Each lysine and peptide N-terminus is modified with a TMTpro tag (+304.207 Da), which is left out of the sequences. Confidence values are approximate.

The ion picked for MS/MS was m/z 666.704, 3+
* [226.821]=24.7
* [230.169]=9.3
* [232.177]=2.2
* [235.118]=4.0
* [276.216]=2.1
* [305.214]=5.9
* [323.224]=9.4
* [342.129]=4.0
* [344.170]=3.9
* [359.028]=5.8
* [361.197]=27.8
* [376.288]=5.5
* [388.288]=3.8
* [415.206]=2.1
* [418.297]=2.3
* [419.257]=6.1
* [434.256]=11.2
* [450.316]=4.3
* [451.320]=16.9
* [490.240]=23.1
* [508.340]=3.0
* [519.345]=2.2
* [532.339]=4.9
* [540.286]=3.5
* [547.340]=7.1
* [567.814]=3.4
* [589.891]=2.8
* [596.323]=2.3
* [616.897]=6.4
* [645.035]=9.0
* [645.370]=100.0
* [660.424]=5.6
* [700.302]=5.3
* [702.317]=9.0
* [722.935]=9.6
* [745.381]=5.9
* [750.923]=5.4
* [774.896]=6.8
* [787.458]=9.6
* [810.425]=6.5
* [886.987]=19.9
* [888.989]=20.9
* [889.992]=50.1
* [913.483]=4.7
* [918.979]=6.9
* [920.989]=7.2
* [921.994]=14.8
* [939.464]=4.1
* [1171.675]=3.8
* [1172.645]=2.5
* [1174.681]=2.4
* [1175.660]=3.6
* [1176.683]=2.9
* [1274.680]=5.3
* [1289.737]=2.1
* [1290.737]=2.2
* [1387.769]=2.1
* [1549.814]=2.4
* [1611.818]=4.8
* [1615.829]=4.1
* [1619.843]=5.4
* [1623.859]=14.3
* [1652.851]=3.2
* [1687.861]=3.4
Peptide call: ELLGM[Oxidation]KPDEWR (0.99)
Formula: C77[13C]14H146N18[15N]4O25S
Calculated mass: 1997.0901 Da
Explained intensity: 36%
Measured neutral mass: 1997.090 Da
Order not shown by the fragments: G4-M5, P7-D8, W10-R11
Matched peaks:
* [226.821]=24.7 none
* [230.169]=9.3 none
* [232.177]=2.2 none
* [235.118]=4.0 none
* [276.216]=2.1 none
* [305.214]=5.9 whole tag
* [323.224]=9.4 none
* [342.129]=4.0 none
* [344.170]=3.9 y2-NH3+
* [359.028]=5.8 none
* [361.197]=27.8 y2+
* [376.288]=5.5 none
* [388.288]=3.8 none
* [415.206]=2.1 none
* [418.297]=2.3 none
* [419.257]=6.1 none
* [434.256]=11.2 b1+
* [450.316]=4.3 none
* [451.320]=16.9 none
* [490.240]=23.1 y3+
* [508.340]=3.0 none
* [519.345]=2.2 a2+
* [532.339]=4.9 none
* [540.286]=3.5 none
* [547.340]=7.1 b2+
* [567.814]=3.4 y6++
* [589.891]=2.8 none
* [596.323]=2.3 none
* [616.897]=6.4 none
* [645.035]=9.0 none
* [645.370]=100.0 parent-CH4SO+++
* [660.424]=5.6 b3+
* [700.302]=5.3 none
* [702.317]=9.0 y5+
* [722.935]=9.6 none
* [745.381]=5.9 none
* [750.923]=5.4 none
* [774.896]=6.8 none
* [787.458]=9.6 none
* [810.425]=6.5 none
* [886.987]=19.9 none
* [888.989]=20.9 none
* [889.992]=50.1 none
* [913.483]=4.7 none
* [918.979]=6.9 none
* [920.989]=7.2 none
* [921.994]=14.8 none
* [939.464]=4.1 none
* [1171.675]=3.8 none
* [1172.645]=2.5 none
* [1174.681]=2.4 none
* [1175.660]=3.6 none
* [1176.683]=2.9 none
* [1274.680]=5.3 y8-CH4SO+
* [1289.737]=2.1 none
* [1290.737]=2.2 none
* [1387.769]=2.1 y9-CH4SO+
* [1549.814]=2.4 none
* [1611.818]=4.8 none
* [1615.829]=4.1 none
* [1619.843]=5.4 none
* [1623.859]=14.3 none
* [1652.851]=3.2 none
* [1687.861]=3.4 none

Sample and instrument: Proteins were digested with trypsin. Note that the instrument was Orbitrap Fusion Lumos.